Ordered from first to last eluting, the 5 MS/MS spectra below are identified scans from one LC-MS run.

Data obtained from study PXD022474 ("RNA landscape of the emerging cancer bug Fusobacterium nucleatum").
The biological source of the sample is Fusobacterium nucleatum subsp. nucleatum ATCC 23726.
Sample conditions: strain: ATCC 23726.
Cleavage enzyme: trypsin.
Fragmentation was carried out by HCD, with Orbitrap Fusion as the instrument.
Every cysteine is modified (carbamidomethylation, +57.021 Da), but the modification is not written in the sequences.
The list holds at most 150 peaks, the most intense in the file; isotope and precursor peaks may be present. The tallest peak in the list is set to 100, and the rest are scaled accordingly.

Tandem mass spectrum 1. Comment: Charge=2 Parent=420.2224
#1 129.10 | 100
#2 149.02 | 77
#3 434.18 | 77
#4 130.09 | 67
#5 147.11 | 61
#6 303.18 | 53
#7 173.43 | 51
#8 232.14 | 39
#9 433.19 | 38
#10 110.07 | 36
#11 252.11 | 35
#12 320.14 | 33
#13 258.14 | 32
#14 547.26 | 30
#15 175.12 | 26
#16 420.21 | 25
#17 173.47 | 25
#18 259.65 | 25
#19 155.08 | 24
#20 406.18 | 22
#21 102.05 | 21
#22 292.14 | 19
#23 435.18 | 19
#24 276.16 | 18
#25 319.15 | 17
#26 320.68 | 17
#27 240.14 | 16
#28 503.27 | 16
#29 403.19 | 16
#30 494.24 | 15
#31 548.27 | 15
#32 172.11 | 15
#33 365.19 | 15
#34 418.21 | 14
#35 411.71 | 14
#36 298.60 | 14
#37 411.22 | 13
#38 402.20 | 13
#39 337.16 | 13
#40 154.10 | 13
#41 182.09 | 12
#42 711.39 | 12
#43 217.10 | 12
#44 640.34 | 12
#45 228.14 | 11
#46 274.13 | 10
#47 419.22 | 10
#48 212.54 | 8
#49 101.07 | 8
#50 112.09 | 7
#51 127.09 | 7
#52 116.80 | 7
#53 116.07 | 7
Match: QAHNLEK [very strong, 98%]
Modified residues: none; Theoretical neutral mass: 838.4297 Da
Identified fragments: [(147.11, "y1"), (276.16, "y2"), (503.27, "y4"), (640.34, "y5"), (320.68, "y5^2+"), (711.39, "y6"), (337.16, "b3"), (129.10, "y1-18"), (130.09, "y1-17"), (258.14, "y2-18"), (182.09, "b2-18"), (319.15, "b3-18"), (320.14, "b3-17"), (433.19, "b4-18"), (434.18, "b4-17"), (217.10, "b4-18^2+"), (547.26, "b5-17"), (274.13, "b5-17^2+"), (101.07, "a1"), (172.11, "a2"), (411.22, "parent-18^2+"), (411.71, "parent-17^2+"), (228.14, "int(NL)"), (252.11, "int(HN)"), (365.19, "int(HNL)"), (494.24, "int(HNLE)"), (102.05, "imm(E)"), (110.07, "imm(H)"), (435.18, "b4-17 13C")]

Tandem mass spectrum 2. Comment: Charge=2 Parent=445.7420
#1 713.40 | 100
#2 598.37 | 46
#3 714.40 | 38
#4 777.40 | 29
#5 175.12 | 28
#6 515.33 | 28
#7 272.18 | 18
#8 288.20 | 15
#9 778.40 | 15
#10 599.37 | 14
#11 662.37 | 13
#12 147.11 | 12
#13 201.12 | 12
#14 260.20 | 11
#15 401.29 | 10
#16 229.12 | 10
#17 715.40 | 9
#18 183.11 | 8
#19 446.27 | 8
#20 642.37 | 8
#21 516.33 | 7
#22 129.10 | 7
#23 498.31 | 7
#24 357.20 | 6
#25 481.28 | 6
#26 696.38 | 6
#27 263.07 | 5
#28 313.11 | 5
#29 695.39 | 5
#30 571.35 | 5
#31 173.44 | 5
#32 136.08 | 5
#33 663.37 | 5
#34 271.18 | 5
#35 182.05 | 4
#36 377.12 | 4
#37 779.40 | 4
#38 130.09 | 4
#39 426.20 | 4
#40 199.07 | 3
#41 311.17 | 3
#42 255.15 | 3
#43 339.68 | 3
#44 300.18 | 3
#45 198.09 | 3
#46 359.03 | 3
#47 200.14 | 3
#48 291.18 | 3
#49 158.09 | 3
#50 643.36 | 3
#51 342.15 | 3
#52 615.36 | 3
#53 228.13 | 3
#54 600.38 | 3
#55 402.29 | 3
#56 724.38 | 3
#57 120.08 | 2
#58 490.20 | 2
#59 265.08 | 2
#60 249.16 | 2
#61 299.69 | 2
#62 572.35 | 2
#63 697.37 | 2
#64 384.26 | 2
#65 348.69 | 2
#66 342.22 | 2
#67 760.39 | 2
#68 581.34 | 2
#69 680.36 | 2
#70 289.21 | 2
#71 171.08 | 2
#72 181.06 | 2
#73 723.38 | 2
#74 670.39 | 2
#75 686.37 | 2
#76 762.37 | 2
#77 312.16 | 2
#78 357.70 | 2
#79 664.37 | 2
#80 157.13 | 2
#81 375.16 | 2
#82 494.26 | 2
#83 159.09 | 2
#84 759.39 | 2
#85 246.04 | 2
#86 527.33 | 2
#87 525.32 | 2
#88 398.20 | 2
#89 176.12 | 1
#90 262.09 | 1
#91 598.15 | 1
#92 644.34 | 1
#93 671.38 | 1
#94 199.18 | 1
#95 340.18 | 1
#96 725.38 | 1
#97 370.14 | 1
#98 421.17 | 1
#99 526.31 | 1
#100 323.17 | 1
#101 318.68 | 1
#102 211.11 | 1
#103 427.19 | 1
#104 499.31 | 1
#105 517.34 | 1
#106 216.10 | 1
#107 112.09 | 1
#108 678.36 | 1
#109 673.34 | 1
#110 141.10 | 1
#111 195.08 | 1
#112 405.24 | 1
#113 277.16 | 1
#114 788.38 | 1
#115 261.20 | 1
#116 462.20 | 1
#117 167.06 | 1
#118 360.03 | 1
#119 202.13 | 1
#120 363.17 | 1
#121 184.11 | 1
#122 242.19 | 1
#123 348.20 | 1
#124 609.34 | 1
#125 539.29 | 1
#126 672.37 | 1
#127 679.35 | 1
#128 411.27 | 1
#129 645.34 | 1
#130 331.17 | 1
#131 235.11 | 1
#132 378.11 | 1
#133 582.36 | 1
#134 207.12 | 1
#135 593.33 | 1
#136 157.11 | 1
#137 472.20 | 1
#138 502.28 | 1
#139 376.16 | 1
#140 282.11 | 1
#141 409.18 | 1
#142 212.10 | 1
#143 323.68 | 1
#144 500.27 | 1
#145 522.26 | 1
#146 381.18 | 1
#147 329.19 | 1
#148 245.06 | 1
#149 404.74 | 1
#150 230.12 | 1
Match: IDM[Oxidation]NLLR [very strong, 99%]
Modified residues: oxidation on M3; Theoretical neutral mass: 889.4691 Da
Identified fragments: [(175.12, "y1"), (288.20, "y2"), (401.29, "y3"), (515.33, "y4"), (662.37, "y5"), (777.40, "y6"), (229.12, "b2"), (376.16, "b3"), (490.20, "b4"), (157.11, "y1-18"), (158.09, "y1-17"), (271.18, "y2-17"), (384.26, "y3-17"), (498.31, "y4-17"), (598.37, "y5-64"), (323.17, "y5-17^2+"), (713.40, "y6-64"), (759.39, "y6-18"), (211.11, "b2-18"), (426.20, "b4-64"), (539.29, "b5-64"), (201.12, "a2"), (462.20, "a4"), (377.12, "int(DM[Oxidation]N)"), (112.09, "imm(R-17)"), (176.12, "y1 13C"), (202.13, "a2 13C"), (230.12, "b2 13C"), (289.21, "y2 13C"), (323.68, "y5-17^2+ 13C"), (402.29, "y3 13C"), (499.31, "y4-17 13C"), (516.33, "y4 13C"), (517.34, "y4 13C2"), (599.37, "y5-64 13C"), (600.38, "y5-64 13C2"), (663.37, "y5 13C"), (664.37, "y5 13C2"), (714.40, "y6-64 13C"), (715.40, "y6-64 13C2"), (778.40, "y6 13C"), (779.40, "y6 13C2")]

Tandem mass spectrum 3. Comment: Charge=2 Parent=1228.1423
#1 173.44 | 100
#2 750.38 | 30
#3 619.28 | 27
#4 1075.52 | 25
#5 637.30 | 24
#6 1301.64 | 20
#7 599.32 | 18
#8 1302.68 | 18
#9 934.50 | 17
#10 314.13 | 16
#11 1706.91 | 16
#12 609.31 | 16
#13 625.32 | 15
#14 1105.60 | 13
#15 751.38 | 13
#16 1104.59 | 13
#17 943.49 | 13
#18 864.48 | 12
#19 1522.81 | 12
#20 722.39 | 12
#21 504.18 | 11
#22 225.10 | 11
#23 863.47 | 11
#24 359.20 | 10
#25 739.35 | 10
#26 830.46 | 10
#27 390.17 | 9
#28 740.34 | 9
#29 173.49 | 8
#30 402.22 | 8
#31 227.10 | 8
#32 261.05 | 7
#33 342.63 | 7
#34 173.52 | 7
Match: SPEVSHILAGINGVEVLDDYTVK [strong, 90%]
Modified residues: none; Theoretical neutral mass: 2454.2642 Da
Identified fragments: [(625.32, "y5"), (740.34, "y6"), (314.13, "b3"), (637.30, "b6"), (750.38, "b7"), (863.47, "b8"), (934.50, "b9"), (1104.59, "b11"), (619.28, "b6-18"), (751.38, "b7 13C"), (1105.60, "b11 13C")]

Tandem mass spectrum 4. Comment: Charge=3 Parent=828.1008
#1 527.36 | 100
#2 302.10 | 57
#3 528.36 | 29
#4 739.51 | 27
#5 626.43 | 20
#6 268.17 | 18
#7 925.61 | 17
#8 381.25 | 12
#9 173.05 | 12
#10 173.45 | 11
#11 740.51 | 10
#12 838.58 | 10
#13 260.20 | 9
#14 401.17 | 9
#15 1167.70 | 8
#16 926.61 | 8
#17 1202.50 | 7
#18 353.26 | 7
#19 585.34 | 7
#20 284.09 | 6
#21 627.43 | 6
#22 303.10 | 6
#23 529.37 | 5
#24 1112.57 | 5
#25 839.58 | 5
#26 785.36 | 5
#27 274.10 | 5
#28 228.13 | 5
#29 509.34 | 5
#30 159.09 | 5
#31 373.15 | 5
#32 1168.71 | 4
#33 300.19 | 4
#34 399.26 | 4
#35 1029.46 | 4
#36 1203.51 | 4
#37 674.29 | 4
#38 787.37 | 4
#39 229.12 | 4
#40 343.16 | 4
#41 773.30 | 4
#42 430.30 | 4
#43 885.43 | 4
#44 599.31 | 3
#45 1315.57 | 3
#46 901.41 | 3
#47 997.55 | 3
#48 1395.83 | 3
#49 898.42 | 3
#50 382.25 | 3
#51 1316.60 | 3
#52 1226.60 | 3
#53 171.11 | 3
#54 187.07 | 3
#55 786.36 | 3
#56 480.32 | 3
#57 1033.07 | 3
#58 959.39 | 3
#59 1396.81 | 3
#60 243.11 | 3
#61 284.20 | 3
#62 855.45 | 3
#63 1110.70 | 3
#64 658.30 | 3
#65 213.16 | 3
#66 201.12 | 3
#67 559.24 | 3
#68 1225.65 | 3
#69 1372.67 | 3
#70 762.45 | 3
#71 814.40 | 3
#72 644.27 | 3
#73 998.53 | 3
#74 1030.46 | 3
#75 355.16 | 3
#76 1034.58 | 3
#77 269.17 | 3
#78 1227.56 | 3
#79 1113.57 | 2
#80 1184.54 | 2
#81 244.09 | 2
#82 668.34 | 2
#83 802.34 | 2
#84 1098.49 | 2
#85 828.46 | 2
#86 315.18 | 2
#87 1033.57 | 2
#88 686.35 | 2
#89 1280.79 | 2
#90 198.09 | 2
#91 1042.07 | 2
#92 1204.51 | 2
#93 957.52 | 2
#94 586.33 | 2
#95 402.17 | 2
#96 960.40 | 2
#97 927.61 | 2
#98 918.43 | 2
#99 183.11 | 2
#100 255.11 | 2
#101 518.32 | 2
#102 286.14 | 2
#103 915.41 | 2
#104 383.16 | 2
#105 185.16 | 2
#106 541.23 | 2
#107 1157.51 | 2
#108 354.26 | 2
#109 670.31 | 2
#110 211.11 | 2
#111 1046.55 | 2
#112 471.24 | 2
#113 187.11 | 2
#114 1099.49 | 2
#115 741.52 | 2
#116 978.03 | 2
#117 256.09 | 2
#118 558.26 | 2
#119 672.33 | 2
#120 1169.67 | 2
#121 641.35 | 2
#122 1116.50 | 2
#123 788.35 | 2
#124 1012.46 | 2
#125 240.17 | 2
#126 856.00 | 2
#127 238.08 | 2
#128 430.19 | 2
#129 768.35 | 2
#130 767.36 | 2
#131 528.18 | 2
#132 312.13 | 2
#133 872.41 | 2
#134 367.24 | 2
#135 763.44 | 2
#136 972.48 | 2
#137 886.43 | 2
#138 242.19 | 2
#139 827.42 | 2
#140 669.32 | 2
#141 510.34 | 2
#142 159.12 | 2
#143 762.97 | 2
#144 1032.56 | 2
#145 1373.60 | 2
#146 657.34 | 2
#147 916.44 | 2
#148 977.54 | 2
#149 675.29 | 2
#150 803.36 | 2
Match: DGEVQDEWKDLGGQSVLVPGLLK [very strong, 99%]
Modified residues: none; Theoretical neutral mass: 2481.2751 Da
Identified fragments: [(260.20, "y2"), (430.30, "y4"), (527.36, "y5"), (626.43, "y6"), (739.51, "y7"), (838.58, "y8"), (925.61, "y9"), (1110.70, "y11"), (1167.70, "y12"), (1280.79, "y13"), (1395.83, "y14"), (762.45, "y15^2+"), (977.54, "y18^2+"), (173.05, "b2"), (302.10, "b3"), (401.17, "b4"), (773.30, "b7"), (959.39, "b8"), (1202.50, "b10"), (1315.57, "b11"), (658.30, "b11^2+"), (872.41, "b16^2+"), (242.19, "y2-18"), (510.34, "y5-17"), (518.32, "y10-18^2+"), (1032.56, "y19-18^2+"), (1033.07, "y19-17^2+"), (284.09, "b3-18"), (383.16, "b4-18"), (274.10, "a3"), (171.11, "int(LG)"), (185.16, "int(VL-28)"), (187.07, "int(GE)"), (187.11, "int(SV)"), (201.12, "int(EV-28)"), (211.11, "int(EV-18)"), (213.16, "int(VL)"), (228.13, "int(VQ)"), (229.12, "int(EV)"), (243.11, "int(GGQ)"), (244.09, "int(QD)"), (268.17, "int(PGL)"), (284.20, "int(GLL)"), (286.14, "int(GEV)"), (300.19, "int(SVL)"), (315.18, "int(WK)"), (343.16, "int(VQD)"), (367.24, "int(LVPG)"), (381.25, "int(PGLL)"), (399.26, "int(SVLV)"), (159.09, "imm(W)"), (269.17, "int(PGL) 13C"), (303.10, "b3 13C"), (382.25, "int(PGLL) 13C"), (402.17, "b4 13C"), (528.36, "y5 13C"), (529.37, "y5 13C2"), (627.43, "y6 13C"), (740.51, "y7 13C"), (839.58, "y8 13C"), (926.61, "y9 13C"), (927.61, "y9 13C2"), (960.40, "b8 13C"), (978.03, "y18^2+ 13C"), (1033.57, "y19-17^2+ 13C"), (1168.71, "y12 13C"), (1203.51, "b10 13C"), (1204.51, "b10 13C2")]

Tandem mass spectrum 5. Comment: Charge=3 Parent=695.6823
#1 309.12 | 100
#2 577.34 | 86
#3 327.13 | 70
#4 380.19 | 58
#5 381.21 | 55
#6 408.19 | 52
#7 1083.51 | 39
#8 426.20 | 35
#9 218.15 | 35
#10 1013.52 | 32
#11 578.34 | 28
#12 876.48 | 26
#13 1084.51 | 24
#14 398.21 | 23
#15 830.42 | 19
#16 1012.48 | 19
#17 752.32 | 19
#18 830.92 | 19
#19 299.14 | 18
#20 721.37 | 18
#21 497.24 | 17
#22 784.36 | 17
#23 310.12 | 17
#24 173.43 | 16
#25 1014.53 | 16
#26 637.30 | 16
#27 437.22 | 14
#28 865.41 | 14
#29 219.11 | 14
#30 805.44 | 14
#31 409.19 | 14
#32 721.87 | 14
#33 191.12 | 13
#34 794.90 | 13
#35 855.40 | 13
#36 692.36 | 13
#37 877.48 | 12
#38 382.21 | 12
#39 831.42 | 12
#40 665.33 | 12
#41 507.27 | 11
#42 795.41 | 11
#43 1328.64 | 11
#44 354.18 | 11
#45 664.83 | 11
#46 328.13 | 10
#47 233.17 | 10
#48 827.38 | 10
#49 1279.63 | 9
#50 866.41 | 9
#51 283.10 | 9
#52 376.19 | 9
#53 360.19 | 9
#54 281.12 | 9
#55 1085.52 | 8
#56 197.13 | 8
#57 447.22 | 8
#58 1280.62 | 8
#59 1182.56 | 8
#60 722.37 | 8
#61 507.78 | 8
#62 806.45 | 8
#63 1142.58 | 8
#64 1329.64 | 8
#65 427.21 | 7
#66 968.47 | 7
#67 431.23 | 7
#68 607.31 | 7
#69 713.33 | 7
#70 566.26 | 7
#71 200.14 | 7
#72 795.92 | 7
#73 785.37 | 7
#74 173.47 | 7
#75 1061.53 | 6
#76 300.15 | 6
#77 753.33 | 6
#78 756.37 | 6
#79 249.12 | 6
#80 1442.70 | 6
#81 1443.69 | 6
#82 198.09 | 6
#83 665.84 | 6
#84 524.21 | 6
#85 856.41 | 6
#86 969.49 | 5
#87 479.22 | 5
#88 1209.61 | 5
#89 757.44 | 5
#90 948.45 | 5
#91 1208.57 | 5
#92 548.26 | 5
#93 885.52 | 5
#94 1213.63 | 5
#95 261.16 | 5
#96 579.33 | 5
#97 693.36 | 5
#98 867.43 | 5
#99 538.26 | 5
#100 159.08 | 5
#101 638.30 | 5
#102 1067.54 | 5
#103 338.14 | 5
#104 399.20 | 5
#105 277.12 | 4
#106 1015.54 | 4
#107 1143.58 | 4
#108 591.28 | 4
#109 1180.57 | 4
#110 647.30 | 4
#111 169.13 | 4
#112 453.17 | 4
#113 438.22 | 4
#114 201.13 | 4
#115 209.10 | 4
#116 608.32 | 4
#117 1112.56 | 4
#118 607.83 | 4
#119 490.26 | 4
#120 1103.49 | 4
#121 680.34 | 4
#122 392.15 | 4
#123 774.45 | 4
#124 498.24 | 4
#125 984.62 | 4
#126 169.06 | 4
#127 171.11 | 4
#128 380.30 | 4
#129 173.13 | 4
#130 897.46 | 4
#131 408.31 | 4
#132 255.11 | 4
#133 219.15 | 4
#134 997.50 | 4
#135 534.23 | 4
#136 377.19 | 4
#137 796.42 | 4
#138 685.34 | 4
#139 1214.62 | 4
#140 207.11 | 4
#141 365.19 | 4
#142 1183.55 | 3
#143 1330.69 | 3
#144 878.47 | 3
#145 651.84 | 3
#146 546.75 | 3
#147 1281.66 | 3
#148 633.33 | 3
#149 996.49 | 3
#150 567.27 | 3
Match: [Gln->pyro-Glu]-QGGTVAFIDAEHALDPVYAK [very strong, 99%]
Modified residues: cyclisation to pyroglutamate on the N-terminus; Theoretical neutral mass: 2084.0215 Da
Identified fragments: [(218.15, "y2"), (381.21, "y3"), (577.34, "y5"), (692.36, "y6"), (805.44, "y7"), (876.48, "y8"), (507.27, "y9^2+"), (1142.58, "y10"), (1213.63, "y11"), (607.31, "y11^2+"), (1328.64, "y12"), (664.83, "y12^2+"), (721.37, "y13^2+"), (794.90, "y14^2+"), (830.42, "y15^2+"), (169.06, "b2"), (327.13, "b4"), (426.20, "b5"), (497.24, "b6"), (200.14, "y2-18"), (201.13, "y2-17"), (309.12, "b4-18"), (408.19, "b5-18"), (479.22, "b6-18"), (855.40, "b9-17"), (198.09, "a3"), (299.14, "a4"), (398.21, "a5"), (159.08, "int(GT)"), (169.13, "int(PV-28)"), (171.11, "int(VA)"), (191.12, "int(AF-28)"), (197.13, "int(PV)"), (209.10, "int(HA)"), (219.11, "int(AF)"), (233.17, "int(FI-28)"), (261.16, "int(FI)"), (360.19, "int(PVY)"), (376.19, "int(FID)"), (431.23, "int(PVYA)"), (447.22, "int(AFID)"), (453.17, "int(DAEH)"), (219.15, "y2 13C"), (310.12, "b4-18 13C"), (328.13, "b4 13C"), (409.19, "b5-18 13C"), (427.21, "b5 13C"), (498.24, "b6 13C"), (507.78, "y9^2+ 13C"), (578.34, "y5 13C"), (665.33, "y12^2+ 13C"), (665.84, "y12^2+ 13C2"), (693.36, "y6 13C"), (721.87, "y13^2+ 13C"), (722.37, "y13^2+ 13C2"), (795.41, "y14^2+ 13C"), (806.45, "y7 13C"), (830.92, "y15^2+ 13C"), (831.42, "y15^2+ 13C2"), (877.48, "y8 13C"), (1143.58, "y10 13C"), (1214.62, "y11 13C"), (1329.64, "y12 13C")]